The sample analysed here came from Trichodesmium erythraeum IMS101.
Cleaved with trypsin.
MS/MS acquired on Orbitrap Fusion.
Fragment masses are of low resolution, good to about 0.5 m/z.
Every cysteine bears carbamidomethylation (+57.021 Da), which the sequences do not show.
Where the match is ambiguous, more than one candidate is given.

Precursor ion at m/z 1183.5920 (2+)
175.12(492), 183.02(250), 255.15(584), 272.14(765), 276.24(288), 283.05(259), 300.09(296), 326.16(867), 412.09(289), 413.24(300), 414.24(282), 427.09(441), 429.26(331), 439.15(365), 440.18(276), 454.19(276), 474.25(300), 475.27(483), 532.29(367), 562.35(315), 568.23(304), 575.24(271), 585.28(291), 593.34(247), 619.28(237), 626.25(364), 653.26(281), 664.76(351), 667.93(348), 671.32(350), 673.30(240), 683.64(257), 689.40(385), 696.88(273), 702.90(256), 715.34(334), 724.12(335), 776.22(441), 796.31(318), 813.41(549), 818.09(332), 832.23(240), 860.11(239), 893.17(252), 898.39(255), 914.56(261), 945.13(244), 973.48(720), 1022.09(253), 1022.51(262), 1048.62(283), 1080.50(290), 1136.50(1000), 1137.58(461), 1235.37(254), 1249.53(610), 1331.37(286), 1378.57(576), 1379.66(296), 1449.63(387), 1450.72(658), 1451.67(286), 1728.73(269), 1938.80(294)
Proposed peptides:
* WLEPLDYAELYCPIEVLSR [0.99]
PTMs: only the fixed ones
Chemical formula: C110H164N24O32S
Calculated monoisotopic mass: 2365.1664 Da
Matched intensity: 33%
Measured neutral mass: 2365.169 Da
Matched peaks:
y1 175.12
y4 474.25
y7 813.41
y8 973.48
y9 1136.50
y10 1249.53
y11 1378.57
y12 1449.63
b2 300.09
b3 429.26
y5-H2O 585.28
b2-NH3 283.05
b3-NH3 412.09
a2 272.14
y9 M+1 1137.58
y11 M+1 1379.66